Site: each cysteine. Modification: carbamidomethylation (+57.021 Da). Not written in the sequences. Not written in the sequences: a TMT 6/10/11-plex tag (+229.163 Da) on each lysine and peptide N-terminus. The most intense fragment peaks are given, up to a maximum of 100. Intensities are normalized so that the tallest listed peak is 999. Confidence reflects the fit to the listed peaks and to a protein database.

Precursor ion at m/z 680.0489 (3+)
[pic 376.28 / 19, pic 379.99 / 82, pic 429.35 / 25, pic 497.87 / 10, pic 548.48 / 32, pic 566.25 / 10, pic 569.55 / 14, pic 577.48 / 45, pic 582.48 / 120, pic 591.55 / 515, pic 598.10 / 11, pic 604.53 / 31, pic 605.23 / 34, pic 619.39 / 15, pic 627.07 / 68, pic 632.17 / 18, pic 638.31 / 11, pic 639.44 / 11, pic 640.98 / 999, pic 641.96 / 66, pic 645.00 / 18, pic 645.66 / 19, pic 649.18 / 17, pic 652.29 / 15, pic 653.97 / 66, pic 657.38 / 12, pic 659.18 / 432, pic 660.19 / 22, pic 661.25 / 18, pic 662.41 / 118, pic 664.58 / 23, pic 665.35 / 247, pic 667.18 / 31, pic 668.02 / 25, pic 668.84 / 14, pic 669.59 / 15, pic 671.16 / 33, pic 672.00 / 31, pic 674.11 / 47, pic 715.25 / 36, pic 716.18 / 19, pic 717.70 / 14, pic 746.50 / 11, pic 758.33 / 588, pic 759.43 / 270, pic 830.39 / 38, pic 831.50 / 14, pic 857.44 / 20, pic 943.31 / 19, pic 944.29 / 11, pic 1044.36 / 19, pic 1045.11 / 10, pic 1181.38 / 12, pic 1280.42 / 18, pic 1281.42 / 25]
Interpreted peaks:
* 379.99 = y6 2+
* 429.35 = y7 2+
* 548.48 = y9 2+
* 582.48 = b9-H2O 2+ or b4-H2O
* 591.55 = b9 2+
* 640.98 = b10 2+
* 662.41 = y11 2+
* 674.11 = precursor-H2O 3+
* 715.25 = b5
* 716.18 = b5 13C
* 758.33 = y6
* 759.43 = y6 13C
* 830.39 = b6
* 831.50 = b6 13C
* 857.44 = y7
Potential peptides:
1. IGSLDN(deam)ITHVPGGGNK	95%
Modifications: deamidation on N6; Elemental formula: C83[13C]8H150N22[15N]2O28; Calculated monoisotopic mass: 2037.1260 Da; Share of listed intensity explained: 65%; Bond coverage: 5 of 15; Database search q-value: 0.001; Organism: Mus musculus

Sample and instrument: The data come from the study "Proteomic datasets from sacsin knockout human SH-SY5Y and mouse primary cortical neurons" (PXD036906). The sample under study is from Mus musculus. The digesting enzyme was trypsin. The data were collected using CID fragmentation. The fragment scans are low resolution (about ±0.5 m/z).